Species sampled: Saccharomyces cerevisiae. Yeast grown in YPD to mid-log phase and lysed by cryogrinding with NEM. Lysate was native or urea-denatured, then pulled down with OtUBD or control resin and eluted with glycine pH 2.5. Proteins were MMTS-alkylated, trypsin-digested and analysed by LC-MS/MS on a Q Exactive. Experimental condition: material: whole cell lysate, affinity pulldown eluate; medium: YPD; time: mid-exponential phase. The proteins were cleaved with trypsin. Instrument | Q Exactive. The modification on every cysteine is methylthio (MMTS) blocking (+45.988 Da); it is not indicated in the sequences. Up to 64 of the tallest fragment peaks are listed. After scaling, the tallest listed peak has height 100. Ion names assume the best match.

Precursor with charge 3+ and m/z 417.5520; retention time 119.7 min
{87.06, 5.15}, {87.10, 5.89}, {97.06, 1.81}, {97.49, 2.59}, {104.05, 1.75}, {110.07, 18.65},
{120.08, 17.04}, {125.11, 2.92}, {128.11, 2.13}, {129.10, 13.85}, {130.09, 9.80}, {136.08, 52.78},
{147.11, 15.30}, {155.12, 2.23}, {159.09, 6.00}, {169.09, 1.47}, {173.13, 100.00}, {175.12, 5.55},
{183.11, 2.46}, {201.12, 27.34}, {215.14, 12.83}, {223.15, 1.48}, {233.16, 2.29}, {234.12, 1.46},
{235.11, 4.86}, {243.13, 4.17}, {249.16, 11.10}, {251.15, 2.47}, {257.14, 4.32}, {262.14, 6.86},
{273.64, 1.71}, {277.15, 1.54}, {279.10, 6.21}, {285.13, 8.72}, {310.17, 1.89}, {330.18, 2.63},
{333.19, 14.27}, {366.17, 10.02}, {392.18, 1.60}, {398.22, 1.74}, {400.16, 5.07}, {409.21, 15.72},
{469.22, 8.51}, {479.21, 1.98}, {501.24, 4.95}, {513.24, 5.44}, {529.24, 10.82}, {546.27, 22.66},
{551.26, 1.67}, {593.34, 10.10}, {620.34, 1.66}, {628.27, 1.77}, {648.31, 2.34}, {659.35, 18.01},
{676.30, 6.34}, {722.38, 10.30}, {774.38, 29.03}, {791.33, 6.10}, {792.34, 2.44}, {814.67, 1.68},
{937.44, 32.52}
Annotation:
147.11 → y1 +K
262.14 → y2 +D
409.21 → y3 +F
546.27 → y4 +H
273.64 → y4++
659.35 → y5 +I
330.18 → y5++
774.38 → y6 +D
937.44 → y7 +Y
469.22 → y7++
201.12 → b2 +LS
129.10 → y1-H2O
130.09 → y1-NH3
392.18 → y3-NH3
529.24 → y4-NH3
183.11 → b2-H2O
173.13 → a2
223.15 → internal-IH-CO
249.16 → internal-LY-CO
251.15 → internal-IH
257.14 → internal-HF-CO
277.15 → internal-LY
279.10 → internal-YD
285.13 → internal-HF
366.17 → internal-DIH
398.22 → internal-IHF
400.16 → internal-HFD
479.21 → internal-SLYD
513.24 → internal-DIHF
110.07 → imm H
120.08 → imm F
136.08 → imm Y
Peptide call: LSLYDIHFDK
Estimated confidence: high, 99%
Modifications: none | Calculated mass: 1249.6343 Da | Precursor mass error: -0.1 ppm | Matched intensity: 78% | Bonds covered: 8 of 9 | Species: Saccharomyces cerevisiae | Measured neutral mass: 1249.634 Da